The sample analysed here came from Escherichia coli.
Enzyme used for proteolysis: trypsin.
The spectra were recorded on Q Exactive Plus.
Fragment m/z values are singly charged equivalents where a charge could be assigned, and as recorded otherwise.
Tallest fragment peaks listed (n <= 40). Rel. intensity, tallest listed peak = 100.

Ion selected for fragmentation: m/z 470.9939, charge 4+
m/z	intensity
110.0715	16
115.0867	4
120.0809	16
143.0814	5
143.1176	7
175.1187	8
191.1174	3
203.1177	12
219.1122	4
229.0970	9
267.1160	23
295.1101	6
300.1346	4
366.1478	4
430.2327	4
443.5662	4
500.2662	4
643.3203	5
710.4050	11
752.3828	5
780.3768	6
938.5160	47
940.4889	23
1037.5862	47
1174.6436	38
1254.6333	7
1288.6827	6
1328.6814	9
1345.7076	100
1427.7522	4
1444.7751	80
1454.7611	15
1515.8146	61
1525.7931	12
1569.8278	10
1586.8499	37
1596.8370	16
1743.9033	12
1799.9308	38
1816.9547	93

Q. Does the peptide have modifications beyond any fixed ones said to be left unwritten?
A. Yes, list oxidation on M1.

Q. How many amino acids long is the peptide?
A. Number of residues: 16.

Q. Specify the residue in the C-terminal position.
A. Arginine (R)

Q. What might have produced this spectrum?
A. M(+15.99)FAAVGNHVVELHRER [99%]

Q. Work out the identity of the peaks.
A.
- immonium H, 110.0715
- internal-AA-CO, 115.0867
- immonium F, 120.0809
- internal-AA, 143.0814
- y_1, 175.1187
- internal-FA-CO, 191.1174
- internal-FA, 219.1122
- a_2, 267.1160
- b_2, 295.1101
- b_3, 366.1478
- y_10^3, 430.2327
- b_7-CH4SO, 643.3203
- y_5, 710.4050
- b_8-CH4SO, 780.3768
- y_7, 938.5160
- y_8, 1037.5862
- y_9, 1174.6436
- y_10, 1288.6827
- y_11-NH3, 1328.6814
- y_11, 1345.7076
- y_12-NH3, 1427.7522
- y_12, 1444.7751
- y_13, 1515.8146
- y_14-NH3, 1569.8278
- y_14, 1586.8499